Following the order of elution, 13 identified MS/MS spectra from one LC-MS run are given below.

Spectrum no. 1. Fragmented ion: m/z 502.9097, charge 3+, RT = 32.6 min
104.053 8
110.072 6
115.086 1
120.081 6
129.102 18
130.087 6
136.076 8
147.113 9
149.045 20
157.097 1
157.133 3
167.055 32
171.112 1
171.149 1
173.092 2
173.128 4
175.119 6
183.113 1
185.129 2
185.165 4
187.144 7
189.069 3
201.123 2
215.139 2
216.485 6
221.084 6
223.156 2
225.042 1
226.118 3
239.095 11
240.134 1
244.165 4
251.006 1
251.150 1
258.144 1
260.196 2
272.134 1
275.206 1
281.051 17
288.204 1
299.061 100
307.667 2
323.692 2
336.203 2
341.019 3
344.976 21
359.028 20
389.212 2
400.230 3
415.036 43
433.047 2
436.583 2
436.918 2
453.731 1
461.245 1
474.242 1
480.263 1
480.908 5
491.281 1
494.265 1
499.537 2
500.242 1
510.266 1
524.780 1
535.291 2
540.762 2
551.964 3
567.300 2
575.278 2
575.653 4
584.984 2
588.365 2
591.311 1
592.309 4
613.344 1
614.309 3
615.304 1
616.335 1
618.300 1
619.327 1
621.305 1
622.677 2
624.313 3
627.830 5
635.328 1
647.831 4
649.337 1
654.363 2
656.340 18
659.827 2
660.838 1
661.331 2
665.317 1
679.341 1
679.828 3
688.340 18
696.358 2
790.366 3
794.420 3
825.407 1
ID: MGANNLERM[+15.9949]GLER (highly likely, 90%)
Mass error: -0.4 ppm | Explained intensity: 14% | Source protein: Heterogeneous nuclear ribonucleoprotein M (Hnrnpm, Q9D0E1)
Annotation: imm M = 104.053, y1 = 175.119, b2 = 189.069, y6++ = 389.212, y7++ = 453.731, y8++ = 510.266, y9-CH4SO++ = 535.291, y9++ = 567.300, y10-H2O++ = 615.304, y5 = 621.305, y10++ = 624.313, y11-CH4SO++ = 627.830, y12-CH4SO++ = 656.340, y11++ = 659.827, y12-H2O++ = 679.341, y12-NH3++ = 679.828, y12++ = 688.340

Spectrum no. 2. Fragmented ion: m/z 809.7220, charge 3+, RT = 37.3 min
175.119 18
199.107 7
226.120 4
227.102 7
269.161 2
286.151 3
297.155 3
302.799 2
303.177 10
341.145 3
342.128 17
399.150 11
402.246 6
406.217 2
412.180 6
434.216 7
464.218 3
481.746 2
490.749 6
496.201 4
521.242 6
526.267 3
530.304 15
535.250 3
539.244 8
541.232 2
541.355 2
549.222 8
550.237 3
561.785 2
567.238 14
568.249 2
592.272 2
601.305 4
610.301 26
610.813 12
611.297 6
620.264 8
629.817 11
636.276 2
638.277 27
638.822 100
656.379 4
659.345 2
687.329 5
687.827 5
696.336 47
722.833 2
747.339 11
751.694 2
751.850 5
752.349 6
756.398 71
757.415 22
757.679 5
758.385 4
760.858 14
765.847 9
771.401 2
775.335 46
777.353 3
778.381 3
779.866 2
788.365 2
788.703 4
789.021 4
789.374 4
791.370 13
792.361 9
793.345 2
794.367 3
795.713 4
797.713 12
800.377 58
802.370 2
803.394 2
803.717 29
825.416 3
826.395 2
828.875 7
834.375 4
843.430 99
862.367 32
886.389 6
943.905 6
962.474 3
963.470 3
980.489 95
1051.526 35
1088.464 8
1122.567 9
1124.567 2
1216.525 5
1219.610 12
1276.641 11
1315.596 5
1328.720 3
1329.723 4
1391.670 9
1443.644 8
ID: LGGDDEERESSLRPDDDRIPR (highly likely, 90%)
Mass error: +0.8 ppm | Explained intensity: 8% | Source protein: Eukaryotic translation initiation factor 3 subunit A (Eif3a, P23116)
Annotation: y1 = 175.119, y4 = 541.355, y9-NH3++ = 561.785, b12-NH3++ = 636.276, y5 = 656.379, b13++ = 722.833, y6 = 771.401, y13++ = 778.381, precursor-H2O+++ = 803.717, b15++ = 828.875, b16++ = 886.389, b17++ = 943.905, b10 = 1088.464, y9-NH3 = 1122.567

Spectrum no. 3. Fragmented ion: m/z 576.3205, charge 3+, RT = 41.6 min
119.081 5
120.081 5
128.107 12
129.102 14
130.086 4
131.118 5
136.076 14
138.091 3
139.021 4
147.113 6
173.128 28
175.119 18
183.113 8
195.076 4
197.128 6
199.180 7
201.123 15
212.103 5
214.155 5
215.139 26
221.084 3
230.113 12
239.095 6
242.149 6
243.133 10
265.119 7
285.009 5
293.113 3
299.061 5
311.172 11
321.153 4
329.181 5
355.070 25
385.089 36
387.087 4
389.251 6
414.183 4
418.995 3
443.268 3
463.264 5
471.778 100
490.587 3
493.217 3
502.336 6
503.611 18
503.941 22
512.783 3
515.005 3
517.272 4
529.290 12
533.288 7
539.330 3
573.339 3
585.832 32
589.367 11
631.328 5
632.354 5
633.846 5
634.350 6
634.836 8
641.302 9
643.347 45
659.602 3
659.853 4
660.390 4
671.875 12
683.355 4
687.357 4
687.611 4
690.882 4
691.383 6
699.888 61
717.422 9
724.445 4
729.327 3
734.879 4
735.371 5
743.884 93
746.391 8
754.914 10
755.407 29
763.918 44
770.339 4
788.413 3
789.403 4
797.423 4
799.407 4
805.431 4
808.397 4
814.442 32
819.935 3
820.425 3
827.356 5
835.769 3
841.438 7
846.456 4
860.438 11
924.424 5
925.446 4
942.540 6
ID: VTQLDLDGPKELSRR (almost certain, 99%)
Mass error: +1.3 ppm | Explained intensity: 50% | Source protein: 28 kDa heat- and acid-stable phosphoprotein (Pdap1, Q3UHX2)
Annotation: a2 = 173.128, y1 = 175.119, b2-H2O = 183.113, b2 = 201.123, int TQ-H2O = 212.103, int QL-CO = 214.155, int EL-CO = 215.139, int TQ = 230.113, int QL = 242.149, int EL = 243.133, b3-H2O = 311.172, b3 = 329.181, y7++ = 443.268, y8-NH3++ = 463.264, y8++ = 471.778, y9++ = 529.290, y10++ = 585.832, y11-NH3++ = 634.836, y11++ = 643.347, y12-H2O++ = 690.882, y12-H2O++ iso1 = 691.383, y12++ = 699.888, y13-H2O++ = 754.914, y13-NH3++ = 755.407, y13++ = 763.918, y14-H2O++ = 805.431, y14++ = 814.442, y8 = 942.540

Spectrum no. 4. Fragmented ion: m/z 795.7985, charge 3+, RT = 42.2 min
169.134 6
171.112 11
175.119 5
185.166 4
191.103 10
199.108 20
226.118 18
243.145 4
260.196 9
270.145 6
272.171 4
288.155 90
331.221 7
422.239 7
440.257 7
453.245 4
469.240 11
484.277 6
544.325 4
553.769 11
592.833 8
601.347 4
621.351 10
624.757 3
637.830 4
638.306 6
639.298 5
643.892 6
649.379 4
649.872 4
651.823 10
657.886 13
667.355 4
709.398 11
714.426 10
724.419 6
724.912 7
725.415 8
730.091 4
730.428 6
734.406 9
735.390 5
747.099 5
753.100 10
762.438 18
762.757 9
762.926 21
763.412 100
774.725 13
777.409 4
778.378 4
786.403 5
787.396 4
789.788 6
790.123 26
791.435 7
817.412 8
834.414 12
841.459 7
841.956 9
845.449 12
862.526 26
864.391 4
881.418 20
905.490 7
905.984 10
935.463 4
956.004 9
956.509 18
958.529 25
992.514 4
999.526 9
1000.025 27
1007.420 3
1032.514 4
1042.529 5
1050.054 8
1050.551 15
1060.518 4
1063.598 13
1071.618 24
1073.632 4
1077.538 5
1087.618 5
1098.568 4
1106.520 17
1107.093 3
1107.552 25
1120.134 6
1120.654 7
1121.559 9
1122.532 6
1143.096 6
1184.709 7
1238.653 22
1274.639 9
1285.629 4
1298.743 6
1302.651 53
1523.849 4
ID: VLHRDLKPQNLLINERGELK (highly likely, 90%)
Mass error: +3.5 ppm | Explained intensity: 23%
Annotation: a2 = 185.166, y2 = 260.196, int PQNL = 453.245, b9++ = 544.325, b10-NH3++ = 592.833, b10++ = 601.347, b5 = 621.351, b11-NH3++ = 649.379, y11++ = 649.872, b11++ = 657.886, b12++ = 714.426, y13++ = 762.438, precursor-H2O+++ = 789.788, precursor-NH3+++ = 790.123, y7 = 845.449, b7 = 862.526, y8 = 958.529, b18++ = 1063.598, y9 = 1071.618, b9 = 1087.618, b19++ = 1120.134, y10 = 1184.709, y11 = 1298.743, y13 = 1523.849

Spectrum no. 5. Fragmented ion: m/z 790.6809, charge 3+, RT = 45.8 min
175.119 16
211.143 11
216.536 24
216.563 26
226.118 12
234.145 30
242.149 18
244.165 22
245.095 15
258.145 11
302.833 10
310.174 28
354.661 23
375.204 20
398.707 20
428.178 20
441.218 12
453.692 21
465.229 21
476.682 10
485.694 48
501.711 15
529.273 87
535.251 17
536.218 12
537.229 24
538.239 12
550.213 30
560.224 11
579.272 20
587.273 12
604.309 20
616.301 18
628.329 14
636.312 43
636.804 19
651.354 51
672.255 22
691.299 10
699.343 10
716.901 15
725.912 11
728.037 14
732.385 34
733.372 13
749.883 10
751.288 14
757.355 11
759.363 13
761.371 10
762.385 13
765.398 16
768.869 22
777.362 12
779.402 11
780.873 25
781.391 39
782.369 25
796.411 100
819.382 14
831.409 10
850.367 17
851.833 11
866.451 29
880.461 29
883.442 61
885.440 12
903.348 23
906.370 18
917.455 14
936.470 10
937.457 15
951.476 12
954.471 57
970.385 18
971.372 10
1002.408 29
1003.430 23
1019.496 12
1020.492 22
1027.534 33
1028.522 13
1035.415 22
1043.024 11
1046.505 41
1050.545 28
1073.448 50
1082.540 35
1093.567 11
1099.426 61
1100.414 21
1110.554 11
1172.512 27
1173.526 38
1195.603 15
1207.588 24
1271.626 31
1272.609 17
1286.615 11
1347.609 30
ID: RNGHNEM[+15.9949]DEPM[+15.9949]FTQPLMYK (almost certain, 99%)
Mass error: -1.3 ppm | Explained intensity: 25% | Source protein: 2-oxoglutarate dehydrogenase complex component E1 (Ogdh, Q60597)
Annotation: y2 = 310.174, b6++ = 354.661, b7++ = 428.178, y3 = 441.218, b4 = 465.229, b8-H2O++ = 476.682, b8++ = 485.694, b9++ = 550.213, b5 = 579.272, y10-CH4SO++ = 604.309, y10++ = 636.312, y5 = 651.354, b11++ = 672.255, b6-NH3 = 691.299, y6-NH3 = 762.385, y6 = 779.402, b14-NH3++ = 851.833, y7 = 880.461, b8 = 970.385, y8 = 1027.534, b9 = 1099.426, y10 = 1271.626

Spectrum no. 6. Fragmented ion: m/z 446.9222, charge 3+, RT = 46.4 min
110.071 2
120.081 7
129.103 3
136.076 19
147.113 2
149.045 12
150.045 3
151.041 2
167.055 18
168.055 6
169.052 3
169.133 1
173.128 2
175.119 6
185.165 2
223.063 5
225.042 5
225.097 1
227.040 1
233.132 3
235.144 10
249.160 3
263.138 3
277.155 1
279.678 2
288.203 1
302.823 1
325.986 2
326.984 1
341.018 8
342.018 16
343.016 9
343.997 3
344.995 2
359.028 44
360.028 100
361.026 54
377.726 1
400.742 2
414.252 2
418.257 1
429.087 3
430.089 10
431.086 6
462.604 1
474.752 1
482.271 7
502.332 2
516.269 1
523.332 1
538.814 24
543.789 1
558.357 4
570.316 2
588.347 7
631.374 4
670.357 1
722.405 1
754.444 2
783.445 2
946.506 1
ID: YVIYIERVQR (almost certain, 99%)
Mass error: -0.6 ppm | Explained intensity: 19%
Annotation: imm Y = 136.076, y1 = 175.119, a2 = 235.144, b2 = 263.138, y4++ = 279.678, y6++ = 400.742, y7++ = 482.271, y8++ = 538.814, y9++ = 588.347, y5-NH3 = 670.357, y6-NH3 = 783.445, y7-NH3 = 946.506

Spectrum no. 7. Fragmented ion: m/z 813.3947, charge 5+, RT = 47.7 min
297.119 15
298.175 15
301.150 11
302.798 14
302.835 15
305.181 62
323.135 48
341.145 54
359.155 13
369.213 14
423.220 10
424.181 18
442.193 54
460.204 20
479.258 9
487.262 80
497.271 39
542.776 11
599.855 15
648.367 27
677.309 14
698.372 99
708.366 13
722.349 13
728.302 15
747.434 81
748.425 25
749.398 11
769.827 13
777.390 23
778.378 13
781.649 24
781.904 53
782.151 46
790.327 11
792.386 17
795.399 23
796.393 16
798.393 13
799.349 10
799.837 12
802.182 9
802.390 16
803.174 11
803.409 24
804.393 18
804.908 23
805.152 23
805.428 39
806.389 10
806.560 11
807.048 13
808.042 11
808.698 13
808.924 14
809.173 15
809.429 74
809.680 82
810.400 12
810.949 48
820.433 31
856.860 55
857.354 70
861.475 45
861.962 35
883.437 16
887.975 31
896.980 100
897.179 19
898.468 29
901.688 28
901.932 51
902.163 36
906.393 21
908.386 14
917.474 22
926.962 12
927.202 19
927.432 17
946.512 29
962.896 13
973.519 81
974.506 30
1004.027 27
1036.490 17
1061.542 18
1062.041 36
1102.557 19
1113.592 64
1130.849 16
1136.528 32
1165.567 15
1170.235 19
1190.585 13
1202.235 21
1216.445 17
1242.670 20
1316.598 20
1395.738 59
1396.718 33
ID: ETQTPVTAQPKEDEEEEDDVATPKPPVEPEEEKTLK (highly likely, 90%)
Mass error: +1.1 ppm | Explained intensity: 39% | Source protein: Cytoplasmic dynein 1 intermediate chain 2 (Dync1i2, O88487)
Annotation: int TPV = 298.175, int TAQ = 301.150, b3-H2O = 341.145, b3 = 359.155, int PVTA = 369.213, int PPVE = 423.220, b4-H2O = 442.193, b4 = 460.204, y8++ = 487.262, int PVTAQ = 497.271, y9-H2O++ = 542.776, int PKPPVE = 648.367, y12++ = 698.372, y6 = 747.434, b8-H2O = 810.400, y14++ = 810.949, y15++ = 861.475, y16-H2O++ = 887.975, y16++ = 896.980, y17++ = 946.512, y8 = 973.519, y18++ = 1004.027, y27+++ = 1036.490, y19++ = 1061.542, y19++ iso1 = 1062.041, y9 = 1102.557, y30+++ = 1136.528, y21++ = 1190.585, y12 = 1395.738

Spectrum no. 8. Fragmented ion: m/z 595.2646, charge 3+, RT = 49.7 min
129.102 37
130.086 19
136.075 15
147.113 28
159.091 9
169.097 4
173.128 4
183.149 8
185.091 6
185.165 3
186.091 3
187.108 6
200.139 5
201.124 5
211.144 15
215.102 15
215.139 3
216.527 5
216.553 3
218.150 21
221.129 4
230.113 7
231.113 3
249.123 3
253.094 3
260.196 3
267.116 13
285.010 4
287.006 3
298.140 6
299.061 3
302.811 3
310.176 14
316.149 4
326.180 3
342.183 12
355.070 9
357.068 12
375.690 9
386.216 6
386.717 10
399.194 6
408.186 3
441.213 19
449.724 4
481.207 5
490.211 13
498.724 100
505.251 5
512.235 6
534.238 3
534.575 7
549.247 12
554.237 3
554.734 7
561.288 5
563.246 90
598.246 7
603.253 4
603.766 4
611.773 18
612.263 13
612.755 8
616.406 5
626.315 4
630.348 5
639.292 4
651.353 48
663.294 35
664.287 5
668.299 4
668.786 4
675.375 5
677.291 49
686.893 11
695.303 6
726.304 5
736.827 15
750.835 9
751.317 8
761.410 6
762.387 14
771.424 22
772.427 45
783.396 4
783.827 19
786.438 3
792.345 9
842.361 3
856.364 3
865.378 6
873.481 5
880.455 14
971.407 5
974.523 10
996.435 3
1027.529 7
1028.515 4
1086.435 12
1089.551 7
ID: MREMFFEDHIDDAK (almost certain, 99%)
Mass error: +0.8 ppm | Explained intensity: 22% | Source protein: CCR4-NOT transcription complex subunit 7 (Cnot7, Q60809)
Annotation: y1-H2O = 129.102, y1-NH3 = 130.086, y1 = 147.113, y2-H2O = 200.139, y2-NH3 = 201.124, y2 = 218.150, y3-NH3 = 316.149, y5 = 561.288, b9-H2O++ = 603.253, b9++ = 612.263, b10++ = 668.786, b5-H2O = 677.291, b5 = 695.303, b11++ = 726.304, b12++ = 783.827, b6 = 842.361, b7 = 971.407, b8 = 1086.435
Likely interfering peptide: RRGHNEMDEPMFTQPLMYK, charge 4, m/z 595.78; its peaks: y2 = 310.176, y3 = 441.213, y5 = 651.353, y7 = 880.455, b8 = 996.435, y8 = 1027.529

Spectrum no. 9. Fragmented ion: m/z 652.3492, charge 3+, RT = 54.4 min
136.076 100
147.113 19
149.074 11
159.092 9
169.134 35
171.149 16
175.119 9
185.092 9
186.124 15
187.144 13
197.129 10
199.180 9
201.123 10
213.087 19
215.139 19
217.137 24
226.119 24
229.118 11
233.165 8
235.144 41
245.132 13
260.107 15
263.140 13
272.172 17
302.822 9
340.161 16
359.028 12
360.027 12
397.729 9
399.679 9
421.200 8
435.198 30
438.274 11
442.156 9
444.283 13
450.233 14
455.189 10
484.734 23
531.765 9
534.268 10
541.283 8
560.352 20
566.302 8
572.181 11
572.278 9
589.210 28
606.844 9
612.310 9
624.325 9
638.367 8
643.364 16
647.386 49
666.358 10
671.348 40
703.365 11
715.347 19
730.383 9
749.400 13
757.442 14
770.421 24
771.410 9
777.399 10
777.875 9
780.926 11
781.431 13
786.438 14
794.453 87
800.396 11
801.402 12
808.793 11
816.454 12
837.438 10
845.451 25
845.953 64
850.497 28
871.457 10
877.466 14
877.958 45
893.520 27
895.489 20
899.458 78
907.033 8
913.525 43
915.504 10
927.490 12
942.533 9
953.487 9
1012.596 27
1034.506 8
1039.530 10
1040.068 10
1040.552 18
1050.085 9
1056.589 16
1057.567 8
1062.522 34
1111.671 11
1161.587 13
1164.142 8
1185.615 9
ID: AGRSEAVVEYVFSGSRLK (almost certain, 99%)
Mass error: -0.7 ppm | Explained intensity: 31% | Source protein: Staphylococcal nuclease domain-containing protein 1 (Snd1, Q78PY7)
Annotation: imm Y = 136.076, y1 = 147.113, y7++ = 397.729, b9++ = 450.233, b10++ = 531.765, y5 = 560.352, b6 = 572.278, y6 = 647.386, b7 = 671.348, b8 = 770.421, y7 = 794.453, y8 = 893.520, b9 = 899.458, y9 = 1056.589, b10 = 1062.522, b11 = 1161.587

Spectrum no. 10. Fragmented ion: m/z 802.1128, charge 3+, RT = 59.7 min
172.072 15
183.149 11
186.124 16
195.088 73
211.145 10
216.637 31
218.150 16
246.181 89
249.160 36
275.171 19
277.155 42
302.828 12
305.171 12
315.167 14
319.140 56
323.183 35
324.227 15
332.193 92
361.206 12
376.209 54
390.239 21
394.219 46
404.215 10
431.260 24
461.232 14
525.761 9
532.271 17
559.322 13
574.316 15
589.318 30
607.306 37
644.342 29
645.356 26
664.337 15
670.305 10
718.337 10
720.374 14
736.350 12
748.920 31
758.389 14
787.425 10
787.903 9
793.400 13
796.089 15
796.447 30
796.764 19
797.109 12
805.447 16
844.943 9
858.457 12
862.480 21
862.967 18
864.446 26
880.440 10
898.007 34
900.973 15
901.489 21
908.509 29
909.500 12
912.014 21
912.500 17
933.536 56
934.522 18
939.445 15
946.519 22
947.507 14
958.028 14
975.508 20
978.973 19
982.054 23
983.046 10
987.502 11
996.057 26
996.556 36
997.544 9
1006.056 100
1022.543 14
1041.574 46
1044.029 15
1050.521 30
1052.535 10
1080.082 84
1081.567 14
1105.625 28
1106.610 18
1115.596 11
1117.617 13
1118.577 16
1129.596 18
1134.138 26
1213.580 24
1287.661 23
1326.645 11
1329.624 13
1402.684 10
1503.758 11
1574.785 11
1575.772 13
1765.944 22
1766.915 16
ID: HGKAPILIATDVASRGLDVEDVK (almost certain, 99%)
Mass error: +1.8 ppm | Explained intensity: 37% | Source protein: Probable ATP-dependent RNA helicase DDX5 (Ddx5, Q61656)
Annotation: b2 = 195.088, y2 = 246.181, b3-H2O = 305.171, b3 = 323.183, int PIL = 324.227, y3 = 361.206, b4-H2O = 376.209, b4 = 394.219, b11++ = 559.322, y5 = 589.318, y12++ = 644.342, y15++ = 787.903, precursor-NH3+++ = 796.447, y17++ = 900.973, b18++ = 908.509, b19++ = 958.028, y19-NH3++ = 997.544, y19++ = 1006.056, b20++ = 1022.543, y20++ = 1041.574, b21++ = 1080.082, y21++ = 1105.625, b11 = 1117.617, b22++ = 1129.596, y22++ = 1134.138, y14 = 1503.758, y15 = 1574.785

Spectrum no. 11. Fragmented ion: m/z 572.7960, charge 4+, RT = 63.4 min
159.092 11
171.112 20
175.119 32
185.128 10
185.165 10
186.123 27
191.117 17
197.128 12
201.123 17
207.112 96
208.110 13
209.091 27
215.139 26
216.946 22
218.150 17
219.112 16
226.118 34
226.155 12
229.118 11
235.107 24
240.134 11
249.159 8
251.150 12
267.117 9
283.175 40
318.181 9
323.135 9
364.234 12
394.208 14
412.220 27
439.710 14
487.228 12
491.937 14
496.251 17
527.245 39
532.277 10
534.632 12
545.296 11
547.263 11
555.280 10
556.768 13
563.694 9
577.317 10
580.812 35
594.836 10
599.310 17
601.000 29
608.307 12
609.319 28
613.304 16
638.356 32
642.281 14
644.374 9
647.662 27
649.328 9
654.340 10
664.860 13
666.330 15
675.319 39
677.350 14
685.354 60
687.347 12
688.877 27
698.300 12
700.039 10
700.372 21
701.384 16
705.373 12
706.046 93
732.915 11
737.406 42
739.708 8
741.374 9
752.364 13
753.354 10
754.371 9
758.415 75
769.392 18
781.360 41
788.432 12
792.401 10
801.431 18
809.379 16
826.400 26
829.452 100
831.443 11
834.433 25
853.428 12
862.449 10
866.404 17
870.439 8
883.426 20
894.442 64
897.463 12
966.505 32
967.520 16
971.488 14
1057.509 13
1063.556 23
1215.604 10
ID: AYIDSFRFGAPPHAGGGIGLER (almost certain, 99%)
Mass error: +2.2 ppm | Explained intensity: 31% | Source protein: Aspartate--tRNA ligase, cytoplasmic (Dars1, Q922B2)
Annotation: y1 = 175.119, a2 = 207.112, int GAP = 226.118, b2 = 235.107, y11++ = 532.277, y12++ = 580.812, y18+++ = 609.319, b11++ = 613.304, y6 = 644.374, y19+++ = 647.662, y20+++ = 685.354, y7 = 701.384, y21+++ = 739.708, y8 = 758.415, y9 = 829.452, b7 = 853.428, y10 = 966.505, b9 = 1057.509, y11 = 1063.556

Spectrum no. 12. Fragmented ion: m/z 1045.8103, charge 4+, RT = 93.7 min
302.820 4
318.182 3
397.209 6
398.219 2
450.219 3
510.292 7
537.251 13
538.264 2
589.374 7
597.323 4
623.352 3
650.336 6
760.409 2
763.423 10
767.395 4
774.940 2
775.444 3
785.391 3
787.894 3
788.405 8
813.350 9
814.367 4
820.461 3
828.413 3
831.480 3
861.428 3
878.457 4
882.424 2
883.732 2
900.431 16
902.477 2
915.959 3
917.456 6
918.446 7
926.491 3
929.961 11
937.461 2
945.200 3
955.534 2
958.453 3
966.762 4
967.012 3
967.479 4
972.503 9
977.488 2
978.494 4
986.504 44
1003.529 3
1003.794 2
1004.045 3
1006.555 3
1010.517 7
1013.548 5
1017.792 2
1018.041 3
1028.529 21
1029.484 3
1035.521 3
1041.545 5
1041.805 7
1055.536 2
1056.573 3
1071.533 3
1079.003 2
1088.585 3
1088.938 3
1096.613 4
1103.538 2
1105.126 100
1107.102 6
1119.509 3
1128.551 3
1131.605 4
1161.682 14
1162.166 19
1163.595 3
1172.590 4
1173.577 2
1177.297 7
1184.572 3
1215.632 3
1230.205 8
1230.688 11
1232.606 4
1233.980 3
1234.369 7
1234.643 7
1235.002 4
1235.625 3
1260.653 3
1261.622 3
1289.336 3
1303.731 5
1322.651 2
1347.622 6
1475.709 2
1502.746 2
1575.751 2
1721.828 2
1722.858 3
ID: LGFYGLHESDLDKVFHLPTTTFIGGQEPALPLREIIR (almost certain, 99%)
Mass error: -0.9 ppm | Explained intensity: 48% | Source protein: 2-oxoglutarate dehydrogenase complex component E1 (Ogdh, Q60597)
Annotation: b3 = 318.182, int FHL = 398.219, b8-H2O++ = 450.219, b5 = 538.264, y10++ = 589.374, a7 = 760.409, y14++ = 774.940, y14++ iso1 = 775.444, b14++ = 787.894, b7 = 788.405, y22+++ = 820.461, y15++ = 831.480, b15++ = 861.428, b8 = 917.456, b16++ = 929.961, y25+++ = 945.200, y17++ = 955.534, b17-H2O++ = 977.488, b17++ = 986.504, precursor-NH3++++ = 1041.545, y29+++ = 1088.585, y20-NH3++ = 1096.613, y20++ = 1105.126, b10 = 1119.509, y30+++ = 1131.605, y21++ = 1161.682, y31+++ = 1177.297, y22++ = 1230.205, b11 = 1232.606, y33+++ = 1233.980, b34+++ = 1260.653, y23++ = 1303.731, b12 = 1347.622, b13 = 1475.709, b15 = 1721.828

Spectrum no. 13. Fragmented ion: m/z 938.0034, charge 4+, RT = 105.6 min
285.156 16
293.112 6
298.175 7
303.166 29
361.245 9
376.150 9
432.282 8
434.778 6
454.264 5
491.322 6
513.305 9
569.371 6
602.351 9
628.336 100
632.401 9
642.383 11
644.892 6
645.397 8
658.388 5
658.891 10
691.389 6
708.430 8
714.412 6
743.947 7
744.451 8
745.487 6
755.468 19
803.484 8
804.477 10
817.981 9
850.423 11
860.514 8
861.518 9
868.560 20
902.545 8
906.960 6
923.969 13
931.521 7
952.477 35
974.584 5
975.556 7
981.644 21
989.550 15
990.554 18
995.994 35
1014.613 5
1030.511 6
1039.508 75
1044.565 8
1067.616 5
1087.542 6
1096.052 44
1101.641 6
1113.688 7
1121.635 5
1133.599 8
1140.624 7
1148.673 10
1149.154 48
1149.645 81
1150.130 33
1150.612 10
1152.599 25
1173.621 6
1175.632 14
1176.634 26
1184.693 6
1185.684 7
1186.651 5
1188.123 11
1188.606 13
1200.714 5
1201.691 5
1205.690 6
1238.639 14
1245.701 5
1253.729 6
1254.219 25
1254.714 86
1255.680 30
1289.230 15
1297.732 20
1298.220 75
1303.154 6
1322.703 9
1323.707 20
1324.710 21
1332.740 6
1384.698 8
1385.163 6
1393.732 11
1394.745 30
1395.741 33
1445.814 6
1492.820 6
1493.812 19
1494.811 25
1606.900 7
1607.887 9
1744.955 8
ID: SVKDLVILLYETALLSSGFSLEDPQTHANRIYR (highly likely, 90%)
Mass error: +0.2 ppm | Explained intensity: 33% | Source protein: Heat shock protein HSP 90-alpha (Hsp90aa1, P07901)
Annotation: b3-NH3 = 298.175, b8++ = 434.778, b9++ = 491.322, y10++ = 628.336, b6 = 642.383, b13-H2O++ = 714.412, b7 = 755.468, y14++ = 850.423, b8 = 868.560, y15++ = 923.969, y16++ = 952.477, b9 = 981.644, y17++ = 995.994, y18-H2O++ = 1030.511, y18++ = 1039.508, y19-NH3++ = 1087.542, y19++ = 1096.052, y9-H2O = 1140.624, y20++ = 1152.599, y21++ = 1188.123, y22++ = 1238.639, y10 = 1255.680, y23++ = 1303.154, y24++ = 1384.698, b13 = 1445.814
Likely interfering peptide: SKSPLPLTLQHLVAFWEDISLATIK, charge 3, m/z 936.53; its peaks: b3 = 303.166, y3 = 361.245, y4 = 432.282, b5 = 513.305, y6 = 632.401, y7 = 745.487, y8 = 860.514, y9 = 989.550, y10 = 1175.632, y11 = 1322.703, y12 = 1393.732

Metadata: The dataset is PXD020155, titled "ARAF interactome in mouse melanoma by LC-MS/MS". Organism(s): Mus musculus. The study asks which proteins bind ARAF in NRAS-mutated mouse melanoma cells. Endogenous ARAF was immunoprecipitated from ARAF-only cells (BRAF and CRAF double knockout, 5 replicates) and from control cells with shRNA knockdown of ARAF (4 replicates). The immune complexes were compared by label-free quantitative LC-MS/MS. Sample conditions: strain: NRAS-mutated mouse melanoma cells; material: cultured melanoma cells; medium: HAM F-12 with 10% fetal bovine serum; extract: anti-ARAF immunoprecipitation, on-bead tryptic digest. The enzyme used for digestion was trypsin. Instrument: Q Exactive HF-X; fragmentation: HCD.